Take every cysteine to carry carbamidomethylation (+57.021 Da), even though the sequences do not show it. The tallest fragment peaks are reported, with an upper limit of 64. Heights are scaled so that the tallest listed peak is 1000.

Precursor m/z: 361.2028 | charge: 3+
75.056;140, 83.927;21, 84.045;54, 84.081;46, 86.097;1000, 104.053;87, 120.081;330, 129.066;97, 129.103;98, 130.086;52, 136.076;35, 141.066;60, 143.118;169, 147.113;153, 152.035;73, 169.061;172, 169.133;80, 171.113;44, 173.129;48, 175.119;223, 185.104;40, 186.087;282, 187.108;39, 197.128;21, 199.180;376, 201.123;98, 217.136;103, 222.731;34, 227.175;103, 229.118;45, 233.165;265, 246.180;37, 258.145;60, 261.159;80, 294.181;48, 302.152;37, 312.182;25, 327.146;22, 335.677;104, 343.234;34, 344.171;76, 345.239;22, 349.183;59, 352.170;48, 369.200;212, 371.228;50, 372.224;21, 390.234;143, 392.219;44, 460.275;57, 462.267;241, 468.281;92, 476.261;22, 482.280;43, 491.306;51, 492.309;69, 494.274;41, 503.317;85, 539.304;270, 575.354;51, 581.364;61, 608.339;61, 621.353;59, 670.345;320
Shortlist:
* GQLIMGIGHR (99%)
Modifications: none; Formula: C46H80N16O12S; Share of listed intensity explained: 52%; Cleavages seen: 8 of 9; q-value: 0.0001; Source protein: ATP-citrate synthase (PSYICH_LOCUS3022, A0A9P0CK62); Residues: 965-974; Species: Psylliodes chrysocephalus; Neutral mass: 1080.587 Da; Residues the ladder does not order: G1-Q2
Identified fragments:
86.10: imm. L/I
199.18: internal LI-CO
670.35: y6
186.09: b2
539.30: y5
175.12: y1
369.20: y3
169.06: b2-NH3
143.12: internal GI-CO
335.68: y6(2+)
227.18: internal LI
104.05: imm. M
84.05: imm. Q-NH3
352.17: y3-NH3
171.11: internal GI
392.22: y7(2+)
482.28: y4
185.10: y3(2+)
302.15: internal IMG
312.18: y2

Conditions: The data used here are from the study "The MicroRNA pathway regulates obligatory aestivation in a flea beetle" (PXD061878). This sample is of Psylliodes chrysocephalus origin. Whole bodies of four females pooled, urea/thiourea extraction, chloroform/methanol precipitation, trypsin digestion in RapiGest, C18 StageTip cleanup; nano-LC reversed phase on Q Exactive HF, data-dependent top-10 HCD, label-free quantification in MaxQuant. The sample: material: whole body, adult females (pool of 4). Digestion: trypsin. The spectra were recorded with HCD fragmentation.